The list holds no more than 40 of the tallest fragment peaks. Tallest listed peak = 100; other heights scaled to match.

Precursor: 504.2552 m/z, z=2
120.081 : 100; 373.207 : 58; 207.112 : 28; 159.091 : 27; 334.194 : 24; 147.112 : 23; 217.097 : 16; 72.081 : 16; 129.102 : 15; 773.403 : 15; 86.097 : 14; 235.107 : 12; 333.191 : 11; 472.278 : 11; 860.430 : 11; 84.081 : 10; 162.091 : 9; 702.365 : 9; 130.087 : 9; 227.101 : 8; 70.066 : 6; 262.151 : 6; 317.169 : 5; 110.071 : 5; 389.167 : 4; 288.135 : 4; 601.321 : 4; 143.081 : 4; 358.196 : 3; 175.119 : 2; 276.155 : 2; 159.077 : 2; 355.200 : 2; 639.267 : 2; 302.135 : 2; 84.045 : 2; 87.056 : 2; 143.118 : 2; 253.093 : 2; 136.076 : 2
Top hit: FSATEVPEK 99%
Molecular formula: C45H70N10O16; Error: -1.3 ppm; Intensity explained: 76%; Backbone bonds with an ion: 8 of 8; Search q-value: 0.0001; Observed mass: 1006.496 Da
Assigned peaks:
120.081 : 100 (immonium F); 373.207 : 58 (y(3)); 207.112 : 28 (a(2)); 159.091 : 27 (?); 334.194 : 24 (?); 147.112 : 23 (y(1)); 217.097 : 16 (b(2)-H2O); 72.081 : 16 (immonium V); 129.102 : 15 (y(1)-H2O); 773.403 : 15 (y(7)); 86.097 : 14 (?); 235.107 : 12 (b(2)); 333.191 : 11 (?); 472.278 : 11 (y(4)); 860.430 : 11 (y(8)); 84.081 : 10 (immonium K-NH3); 162.091 : 9 (?); 702.365 : 9 (y(6)); 130.087 : 9 (y(1)-NH3); 227.101 : 8 (int. PE); 70.066 : 6 (immonium P); 262.151 : 6 (?); 317.169 : 5 (?); 110.071 : 5 (?); 389.167 : 4 (int. SATE); 288.135 : 4 (b(3)-H2O); 601.321 : 4 (y(5)); 143.081 : 4 (?); 358.196 : 3 (?); 175.119 : 2 (?); 276.155 : 2 (y(2)); 159.077 : 2 (int. SA); 355.200 : 2 (y(3)-H2O); 639.267 : 2 (?); 302.135 : 2 (int. ATE); 84.045 : 2 (immonium E-H2O); 87.056 : 2 (?); 143.118 : 2 (?); 253.093 : 2 (?); 136.076 : 2 (?)

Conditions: The peptides result from digestion with trypsin. Measurements were performed with Q Exactive Plus as the instrument.